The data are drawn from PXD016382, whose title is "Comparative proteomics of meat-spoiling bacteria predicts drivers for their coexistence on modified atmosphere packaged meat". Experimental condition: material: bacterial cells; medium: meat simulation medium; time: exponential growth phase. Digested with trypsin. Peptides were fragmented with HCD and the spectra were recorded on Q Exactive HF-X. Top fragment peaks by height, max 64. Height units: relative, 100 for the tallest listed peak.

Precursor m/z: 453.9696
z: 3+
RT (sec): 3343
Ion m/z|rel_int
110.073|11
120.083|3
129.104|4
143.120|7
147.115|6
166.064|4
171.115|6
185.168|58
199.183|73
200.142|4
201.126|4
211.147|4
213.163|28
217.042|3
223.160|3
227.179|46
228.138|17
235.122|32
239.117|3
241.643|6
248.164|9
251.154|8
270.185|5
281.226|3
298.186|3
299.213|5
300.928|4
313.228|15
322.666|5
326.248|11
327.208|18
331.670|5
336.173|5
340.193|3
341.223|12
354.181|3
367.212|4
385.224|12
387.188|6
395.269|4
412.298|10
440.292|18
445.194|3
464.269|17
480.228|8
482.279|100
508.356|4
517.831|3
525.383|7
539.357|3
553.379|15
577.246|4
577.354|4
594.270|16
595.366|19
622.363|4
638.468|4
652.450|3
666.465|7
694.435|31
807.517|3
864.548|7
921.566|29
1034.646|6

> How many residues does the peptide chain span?
13 amino acid residues.

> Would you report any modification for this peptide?
None to report.

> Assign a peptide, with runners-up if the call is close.
LLVLGGIVIPHTK
Probability: 99%

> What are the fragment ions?
ion	m/z
y1	147.115
y2	248.164
y3	385.224
y4	482.279
y4²⁺	241.643
y5	595.366
y5²⁺	298.186
y6	694.435
y7	807.517
y8	864.548
y9	921.566
y10	1034.646
y10²⁺	517.831
b2	227.179
b3	326.248
b6	553.379
b7	666.465
y1-H2O	129.104
y3-H2O	367.212
y4-H2O	464.269
y5-H2O	577.354
a2	199.183
a6	525.383
a7	638.468
int. LG-CO	143.120
int. LG	171.115
int. LV-CO	185.168
int. IP	211.147
int. LV	213.163
int. LGG	228.138
int. PH	235.122
int. HT	239.117
int. VLG	270.185
int. VLGG	327.208
int. PHT	336.173
int. LGGI	341.223
immonium H	110.073

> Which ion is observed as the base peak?
The ion at m/z 482.279 is y4, corresponding to the last 4 residues (PHTK), charge 1+.

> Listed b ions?
b2, b3, b6 and b7.